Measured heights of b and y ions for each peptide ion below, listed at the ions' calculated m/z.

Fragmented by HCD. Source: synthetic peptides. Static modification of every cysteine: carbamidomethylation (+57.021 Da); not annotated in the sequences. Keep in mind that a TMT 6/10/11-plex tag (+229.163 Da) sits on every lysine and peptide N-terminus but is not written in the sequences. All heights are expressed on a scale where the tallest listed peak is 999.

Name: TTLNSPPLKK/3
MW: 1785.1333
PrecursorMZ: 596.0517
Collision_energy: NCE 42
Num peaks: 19
331.22 390 b1
367.27 50 y2^2
376.28 999 y1
432.27 500 b2
472.34 280 y4^2
520.87 599 y5^2
545.35 380 b3
564.38 170 y6^2
621.40 100 y7^2
659.39 539 b4
677.94 80 y8^2
705.94 50 b9^2
733.53 140 y2
746.42 440 b5
846.62 60 y3
943.67 330 y4
1040.72 230 y5
1053.61 50 b8
1127.76 80 y6

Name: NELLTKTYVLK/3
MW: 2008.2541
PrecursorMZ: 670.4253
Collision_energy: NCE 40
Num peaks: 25
344.21 440 b1
376.28 859 y1
473.26 999 b2
489.36 719 y2
579.37 270 b6^2
586.34 769 b3
588.43 430 y3
605.40 120 y6^2
629.89 360 b7^2
655.93 210 y7^2
699.42 490 b4
711.42 490 b8^2
712.47 220 y8^2
751.49 370 y4
760.96 380 b9^2
769.01 190 y9^2
800.47 250 b5
817.50 280 b10^2
833.53 120 y10^2
852.54 500 y5
1157.73 50 b6
1209.80 50 y6
1310.84 80 y7
1421.84 20 b8
1423.93 30 y8

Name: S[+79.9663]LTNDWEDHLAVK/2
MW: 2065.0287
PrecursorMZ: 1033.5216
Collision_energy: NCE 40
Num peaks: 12
376.28 999 y1
397.17 120 b1
475.34 360 y2
546.38 679 y3
659.47 320 y4
725.34 40 b4
796.52 410 y5
840.37 50 b5
911.55 130 y6
1040.59 60 y7
1226.67 90 y8
1270.52 40 b8

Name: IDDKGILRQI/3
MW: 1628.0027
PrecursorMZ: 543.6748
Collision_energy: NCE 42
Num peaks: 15
132.10 130 y1
260.16 50 y2
343.25 290 b1
416.26 90 y3
458.28 609 b2
465.79 170 b4^2
494.30 999 b5^2
528.86 529 y7^2
550.84 959 b6^2
573.31 659 b3
586.37 390 y8^2
607.38 509 b7^2
642.43 60 y5
643.89 320 y9^2
699.45 160 y6

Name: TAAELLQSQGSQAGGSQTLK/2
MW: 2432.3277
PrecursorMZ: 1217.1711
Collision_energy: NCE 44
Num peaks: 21
331.22 300 b1
376.28 300 y1
402.26 380 b2
473.29 390 b3
489.36 110 y2
590.41 90 y3
602.33 999 b4
603.34 140 y10^2
715.42 450 b5
718.47 30 y4
805.50 30 y5
828.50 170 b6
862.52 40 y6
919.54 70 y7
956.56 90 b7
990.58 40 y8
1043.59 20 b8
1118.64 10 y9
1205.67 10 y10
1228.67 20 b10
1262.69 20 y11

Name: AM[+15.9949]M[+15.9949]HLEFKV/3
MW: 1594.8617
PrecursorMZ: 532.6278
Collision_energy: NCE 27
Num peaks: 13
366.67 879 b4^2
423.21 679 b5^2
432.77 60 y5^2
448.24 40 b2
475.34 280 y2
487.74 759 b6^2
501.30 100 y6^2
561.27 130 b7^2
595.28 60 b3
622.41 659 y3
732.34 190 b4
751.46 999 y4
864.54 290 y5

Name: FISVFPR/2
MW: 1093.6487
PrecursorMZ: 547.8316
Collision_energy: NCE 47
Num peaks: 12
175.12 400 y1
272.17 430 y2
303.17 30 y5^2
377.24 609 b1
419.24 100 y3
490.32 460 b2
518.31 70 y4
577.35 999 b3
605.34 120 y5
676.42 240 b4
718.42 100 y6
823.49 40 b5

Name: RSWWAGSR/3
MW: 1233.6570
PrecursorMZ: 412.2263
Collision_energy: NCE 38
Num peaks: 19
175.12 330 y1
193.64 170 b1^2
195.61 10 y4^2
237.16 110 b2^2
262.15 50 y2
319.17 400 y3
330.19 60 b3^2
386.27 30 b1
390.21 999 y4
423.23 100 b4^2
458.75 110 b5^2
473.30 20 b2
487.26 170 b6^2
530.78 90 b7^2
576.29 290 y5
659.38 30 b3
762.37 70 y6
845.46 20 b4
849.40 80 y7

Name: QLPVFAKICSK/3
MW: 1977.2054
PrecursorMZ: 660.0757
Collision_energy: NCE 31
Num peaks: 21
358.23 320 b1
376.28 50 y1
463.31 60 y2
471.31 440 b2
547.34 60 y5^2
582.86 100 y6^2
621.90 180 b7^2
623.34 150 y3
656.40 100 y7^2
667.43 50 b4
678.44 150 b8^2
705.93 40 y8^2
736.42 120 y4
754.46 999 y9^2
758.46 60 b9^2
801.98 20 b10^2
811.00 410 y10^2
814.50 40 b5
1093.68 20 y5
1164.72 20 y6
1507.91 10 y9

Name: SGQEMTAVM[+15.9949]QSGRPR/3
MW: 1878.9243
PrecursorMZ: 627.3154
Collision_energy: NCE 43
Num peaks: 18
175.12 220 y1
243.15 50 y4^2
272.17 270 y2
286.67 30 y5^2
317.20 90 b1
350.70 80 y6^2
374.22 100 b2
424.21 40 y7^2
485.29 40 y4
502.28 410 b3
572.33 110 y5
631.32 999 b4
700.38 100 y6
762.37 300 b5
847.42 30 y7
863.41 250 b6
934.45 260 b7
1033.52 40 b8

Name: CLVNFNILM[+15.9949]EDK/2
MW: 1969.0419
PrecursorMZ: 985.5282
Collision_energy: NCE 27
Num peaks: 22
376.28 999 y1
390.20 290 b1
491.30 180 y2
503.28 300 b2
602.35 509 b3
620.35 110 y3
716.40 200 b4
767.38 110 y4
863.46 190 b5
880.46 180 y5
977.51 699 b6
993.55 60 y6
1090.59 170 b7
1107.59 130 y7
1203.68 100 b8
1254.66 80 y8
1350.71 30 b9
1368.70 120 y9
1467.77 60 y10
1479.75 30 b10
1580.86 30 y11
1594.78 120 b11